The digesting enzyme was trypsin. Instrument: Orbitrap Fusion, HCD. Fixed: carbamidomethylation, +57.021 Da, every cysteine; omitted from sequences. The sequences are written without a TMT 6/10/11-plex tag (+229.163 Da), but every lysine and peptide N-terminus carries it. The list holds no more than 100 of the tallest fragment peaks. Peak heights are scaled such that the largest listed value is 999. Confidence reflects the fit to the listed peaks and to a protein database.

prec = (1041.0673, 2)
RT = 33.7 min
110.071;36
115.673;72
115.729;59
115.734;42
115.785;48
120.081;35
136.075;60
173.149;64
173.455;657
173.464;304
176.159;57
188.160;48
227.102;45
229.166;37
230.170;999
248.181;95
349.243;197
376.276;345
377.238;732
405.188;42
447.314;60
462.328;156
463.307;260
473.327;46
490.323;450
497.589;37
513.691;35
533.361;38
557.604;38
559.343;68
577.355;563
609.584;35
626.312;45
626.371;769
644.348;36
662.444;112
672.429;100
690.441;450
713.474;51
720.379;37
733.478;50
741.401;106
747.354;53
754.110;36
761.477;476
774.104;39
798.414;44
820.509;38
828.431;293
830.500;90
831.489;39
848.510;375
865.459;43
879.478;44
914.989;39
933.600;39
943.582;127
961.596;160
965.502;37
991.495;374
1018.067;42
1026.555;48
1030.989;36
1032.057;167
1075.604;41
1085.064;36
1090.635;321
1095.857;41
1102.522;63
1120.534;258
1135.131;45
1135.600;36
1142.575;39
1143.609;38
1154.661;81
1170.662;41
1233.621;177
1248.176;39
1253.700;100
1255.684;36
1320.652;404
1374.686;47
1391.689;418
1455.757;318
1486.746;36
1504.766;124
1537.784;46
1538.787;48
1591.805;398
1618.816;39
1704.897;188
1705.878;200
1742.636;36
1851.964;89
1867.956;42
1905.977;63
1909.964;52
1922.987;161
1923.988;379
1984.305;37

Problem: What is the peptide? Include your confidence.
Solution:
1. FISLASLEYSDYSK, confident, 99%

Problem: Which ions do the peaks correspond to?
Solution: y(1) = 376.276, y(2) = 463.307, y(3) = 626.371, y(4) = 741.401, y(5) = 828.431, y(6) = 991.495, y(7) = 1120.534, y(8) = 1233.621, y(9) = 1320.652, y(10) = 1391.689, y(11) = 1504.766, y(12) = 1591.805, y(13) = 1704.897, b(1) = 377.238, b(2) = 490.323, b(3) = 577.355, b(4) = 690.441, b(5) = 761.477, b(6) = 848.510, b(7) = 961.596, b(8) = 1090.635, b(9) = 1253.700, b(11) = 1455.757, b(12) = 1618.816, y(7)-H2O = 1102.522, b(3)-H2O = 559.343, b(4)-H2O = 672.429, b(6)-H2O = 830.500, b(7)-H2O = 943.582, a(1) = 349.243, a(2) = 462.328, a(4) = 662.444, a(5) = 733.478, a(6) = 820.509, a(7) = 933.600, p-H2O++ = 1032.057, imm F = 120.081, imm Y = 136.075, whole tag = 230.170

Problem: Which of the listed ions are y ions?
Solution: y1, y2, y3, y4, y5, y6, y7, y8, y9, y10, y11, y12 and y13.

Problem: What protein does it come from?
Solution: Translation initiation factor eIF2B subunit alpha (EIF2B1, Q14232), residues 75 to 88.

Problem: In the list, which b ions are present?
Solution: b1, b2, b3, b4, b5, b6, b7, b8, b9, b11 and b12.